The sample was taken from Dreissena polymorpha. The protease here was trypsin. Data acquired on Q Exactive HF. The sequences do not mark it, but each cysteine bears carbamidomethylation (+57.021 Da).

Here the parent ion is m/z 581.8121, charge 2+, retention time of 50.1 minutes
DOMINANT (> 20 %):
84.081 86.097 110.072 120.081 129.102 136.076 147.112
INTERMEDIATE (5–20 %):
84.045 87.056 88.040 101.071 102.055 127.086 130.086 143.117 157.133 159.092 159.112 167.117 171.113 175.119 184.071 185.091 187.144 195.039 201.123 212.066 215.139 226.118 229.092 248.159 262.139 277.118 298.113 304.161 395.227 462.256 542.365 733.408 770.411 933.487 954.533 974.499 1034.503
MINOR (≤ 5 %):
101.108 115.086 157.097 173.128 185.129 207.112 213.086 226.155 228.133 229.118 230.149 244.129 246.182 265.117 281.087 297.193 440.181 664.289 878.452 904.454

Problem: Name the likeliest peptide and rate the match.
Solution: KTYFEVFTK (confidence 0.99)

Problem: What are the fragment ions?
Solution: 84.05 -> E-H2O immonium | 84.08 -> K-NH3 immonium | 101.11 -> a1 | 102.06 -> E immonium | 120.08 -> F immonium | 129.10 -> y1-H2O | 130.09 -> y1-NH3 | 136.08 -> Y immonium | 147.11 -> y1 | 230.15 -> b2 | 248.16 -> y2 | 395.23 -> y3 | 440.18 -> internal YFE | 770.41 -> y6 | 1034.50 -> y8

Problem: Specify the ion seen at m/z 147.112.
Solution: The peak at m/z 147.112 is the ion y1, which here means the last residue (K), charge 1+.

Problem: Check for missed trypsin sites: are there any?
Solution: 1 left uncut: after K1.

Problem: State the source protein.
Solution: Uncharacterized protein (DPMN_118122, A0A9D4JN80), residues 174 to 182.

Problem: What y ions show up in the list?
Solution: y1, y2, y3, y6 and y8.